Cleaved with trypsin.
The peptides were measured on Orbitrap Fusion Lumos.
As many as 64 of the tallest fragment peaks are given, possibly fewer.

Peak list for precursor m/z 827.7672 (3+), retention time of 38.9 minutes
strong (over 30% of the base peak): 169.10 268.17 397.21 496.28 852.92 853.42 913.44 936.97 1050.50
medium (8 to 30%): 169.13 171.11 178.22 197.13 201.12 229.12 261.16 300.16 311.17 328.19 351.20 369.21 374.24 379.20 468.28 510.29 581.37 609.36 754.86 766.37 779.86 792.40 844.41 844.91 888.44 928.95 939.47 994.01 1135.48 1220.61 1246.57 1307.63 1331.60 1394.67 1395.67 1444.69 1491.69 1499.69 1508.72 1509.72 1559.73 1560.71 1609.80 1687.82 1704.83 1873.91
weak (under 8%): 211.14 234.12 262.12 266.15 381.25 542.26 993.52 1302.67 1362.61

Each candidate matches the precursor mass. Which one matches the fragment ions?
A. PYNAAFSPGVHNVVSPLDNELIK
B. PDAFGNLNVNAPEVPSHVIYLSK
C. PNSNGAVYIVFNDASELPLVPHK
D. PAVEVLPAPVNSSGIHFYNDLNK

Option D: PAVEVLPAPVNSSGIHFYNDLNK.

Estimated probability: 99%
Assigned peaks: b2 at 169.10 | internal PV-CO at 169.13 | internal AV at 171.11 | internal PV at 197.13 | internal VE-CO at 201.12 | internal LP at 211.14 | internal VE at 229.12 | y2 at 261.16 | internal PAP at 266.15 | b3 at 268.17 | internal AVE at 300.16 | internal PVN at 311.17 | internal VEV at 328.19 | a4 at 369.21 | y3 at 374.24 | b4-H2O at 379.20 | internal VLPA at 381.25 | b4 at 397.21 | a5 at 468.28 | b5 at 496.28 | internal PVNSSG at 542.26 | a6 at 581.37 | b6 at 609.36 | y13++ at 754.86 | y6 at 766.37 | y15-NH3++ at 844.41 | y15-NH3++ isotope at 844.91 | y15++ at 852.92 | y15++ isotope at 853.42 | y16++ at 888.44 | y7 at 913.44 | y17++ at 936.97 | y18++ at 993.52 | y18++ isotope at 994.01 | y8 at 1050.50 | y10 at 1220.61 | y11 at 1307.63 | y12 at 1394.67 | y12 isotope at 1395.67 | y13-NH3 at 1491.69 | y13 at 1508.72 | y13 isotope at 1509.72 | y15-NH3 at 1687.82 | y15 at 1704.83